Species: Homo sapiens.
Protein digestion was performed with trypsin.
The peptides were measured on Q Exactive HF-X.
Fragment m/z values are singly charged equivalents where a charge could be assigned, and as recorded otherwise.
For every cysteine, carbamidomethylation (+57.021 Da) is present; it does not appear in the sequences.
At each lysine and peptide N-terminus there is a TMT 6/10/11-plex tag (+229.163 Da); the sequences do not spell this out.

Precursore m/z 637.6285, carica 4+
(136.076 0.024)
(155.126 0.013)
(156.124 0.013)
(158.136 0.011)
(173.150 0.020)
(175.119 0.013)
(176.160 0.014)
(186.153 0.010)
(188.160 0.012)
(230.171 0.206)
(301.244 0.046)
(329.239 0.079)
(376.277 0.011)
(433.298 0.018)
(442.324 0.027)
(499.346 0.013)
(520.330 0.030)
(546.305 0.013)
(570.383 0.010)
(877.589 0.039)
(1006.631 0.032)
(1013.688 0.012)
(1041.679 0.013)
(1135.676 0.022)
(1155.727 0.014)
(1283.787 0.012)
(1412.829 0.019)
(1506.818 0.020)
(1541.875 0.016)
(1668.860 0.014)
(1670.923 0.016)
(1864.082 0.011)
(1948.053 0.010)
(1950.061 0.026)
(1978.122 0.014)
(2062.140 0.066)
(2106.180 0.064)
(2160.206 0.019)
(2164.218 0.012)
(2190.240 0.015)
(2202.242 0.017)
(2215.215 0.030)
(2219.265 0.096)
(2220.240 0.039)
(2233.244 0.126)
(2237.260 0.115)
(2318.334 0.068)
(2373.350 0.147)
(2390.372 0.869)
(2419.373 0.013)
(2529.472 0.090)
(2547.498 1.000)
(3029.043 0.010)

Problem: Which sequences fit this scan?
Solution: VIGANKNQEEEKSGK (prob. 0.99)

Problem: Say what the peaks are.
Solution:
  230.171 tag ion
  301.244 a1
  329.239 b1
  376.277 y1
  433.298 y2
  442.324 b2
  499.346 b3
  520.330 y3
  570.383 b4
  877.589 y4
  1006.631 y5
  1013.688 a6
  1041.679 b6
  1135.676 y6
  1155.727 b7
  1283.787 b8
  1412.829 b9
  1506.818 y9
  1541.875 b10
  1670.923 b11
  1864.082 y10
  1978.122 y11
  2106.180 y13
  2202.242 y14-NH3
  2219.265 y14
  2547.498 precursor